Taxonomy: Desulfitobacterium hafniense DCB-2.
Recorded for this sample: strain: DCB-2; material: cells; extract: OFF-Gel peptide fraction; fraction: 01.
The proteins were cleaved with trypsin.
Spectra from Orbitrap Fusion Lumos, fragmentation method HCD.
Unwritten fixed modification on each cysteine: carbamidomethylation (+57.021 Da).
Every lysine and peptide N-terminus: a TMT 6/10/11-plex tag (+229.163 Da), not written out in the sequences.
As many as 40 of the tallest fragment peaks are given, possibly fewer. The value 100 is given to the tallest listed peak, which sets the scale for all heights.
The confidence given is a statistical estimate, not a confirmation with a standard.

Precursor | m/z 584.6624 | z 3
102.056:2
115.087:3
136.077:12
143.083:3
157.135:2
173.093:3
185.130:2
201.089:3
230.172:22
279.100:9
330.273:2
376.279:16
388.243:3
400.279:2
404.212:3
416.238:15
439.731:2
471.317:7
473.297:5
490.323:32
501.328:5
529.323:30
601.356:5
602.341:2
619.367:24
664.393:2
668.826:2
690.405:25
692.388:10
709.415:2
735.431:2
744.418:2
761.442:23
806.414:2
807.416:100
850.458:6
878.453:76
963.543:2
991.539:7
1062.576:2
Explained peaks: imm(E) = 102.056, internal AA-CO = 115.087, imm(Y) = 136.077, internal AA = 143.083, internal AI-CO = 157.135, internal AE-CO = 173.093, internal AI = 185.130, internal AE = 201.089, tag ion = 230.172, internal YD = 279.100, y1 = 376.279, a2 = 388.243, b2 = 416.238, y2-NH3 = 473.297, y2 = 490.323, a3 = 501.328, b3 = 529.323, y3-H2O = 601.356, y3-NH3 = 602.341, y3 = 619.367, a4 = 664.393, y4 = 690.405, b4 = 692.388, y5-NH3 = 744.418, y5 = 761.442, b5 = 807.416, a6 = 850.458, b6 = 878.453, a7 = 963.543, b7 = 991.539, b8 = 1062.576
Rank 1: GEIYDAIAAENK (0.99)
PTMs: only the fixed ones
Calculated mass: 1750.9507 Da
Mass error: +8.4 ppm
Matched intensity: 95%
Cleavages seen: 10 of 11
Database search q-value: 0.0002
From protein: Translational regulator CsrA (csrA, B8FTV6)
Organism: Desulfitobacterium hafniense